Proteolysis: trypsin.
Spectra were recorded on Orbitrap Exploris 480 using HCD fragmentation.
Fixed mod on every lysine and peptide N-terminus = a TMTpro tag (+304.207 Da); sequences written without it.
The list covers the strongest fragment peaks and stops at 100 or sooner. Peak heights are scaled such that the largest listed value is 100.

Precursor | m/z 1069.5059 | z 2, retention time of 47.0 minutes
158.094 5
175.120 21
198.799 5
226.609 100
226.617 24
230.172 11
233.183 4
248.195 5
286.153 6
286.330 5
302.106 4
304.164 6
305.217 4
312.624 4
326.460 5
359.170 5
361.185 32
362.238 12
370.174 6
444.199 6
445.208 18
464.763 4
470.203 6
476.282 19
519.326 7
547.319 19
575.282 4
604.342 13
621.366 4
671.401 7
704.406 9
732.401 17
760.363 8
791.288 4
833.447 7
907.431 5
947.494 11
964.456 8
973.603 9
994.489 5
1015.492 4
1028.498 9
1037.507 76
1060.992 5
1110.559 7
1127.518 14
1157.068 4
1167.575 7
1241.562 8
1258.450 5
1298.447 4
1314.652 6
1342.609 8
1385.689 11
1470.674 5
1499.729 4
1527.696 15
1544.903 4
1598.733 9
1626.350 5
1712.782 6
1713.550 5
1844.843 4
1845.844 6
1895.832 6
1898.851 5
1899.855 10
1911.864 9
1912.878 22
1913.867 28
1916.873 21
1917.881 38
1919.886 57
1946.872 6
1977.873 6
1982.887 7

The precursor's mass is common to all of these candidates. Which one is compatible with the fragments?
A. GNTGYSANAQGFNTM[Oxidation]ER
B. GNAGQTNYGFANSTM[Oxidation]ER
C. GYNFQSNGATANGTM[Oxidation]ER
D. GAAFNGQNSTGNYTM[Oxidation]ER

Option: B; peptide: GNAGQTNYGFANSTM[Oxidation]ER.

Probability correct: 0.99
Fragment matches:
y1-NH3 158.09
y1 175.12
y2-H2O 286.15
y2 304.16
whole tag 305.22
b1 362.24
b2 476.28
a3 519.33
b3 547.32
y5-CH4SO 575.28
b4 604.34
a5 704.41
b5 732.40
y7-CH4SO 760.36
b6 833.45
y8-CH4SO 907.43
b7 947.49
y9-CH4SO 964.46
precursor-CH4SO 2+ 1037.51
precursor-NH3 2+ 1060.99
b8 1110.56
y10-CH4SO 1127.52
b9 1167.58
y11-CH4SO 1241.56
b10 1314.65
y12-CH4SO 1342.61
b11 1385.69
y13-CH4SO 1470.67
b12 1499.73
y14-CH4SO 1527.70
y15-CH4SO 1598.73
y16-CH4SO 1712.78
b16-NH3 1946.87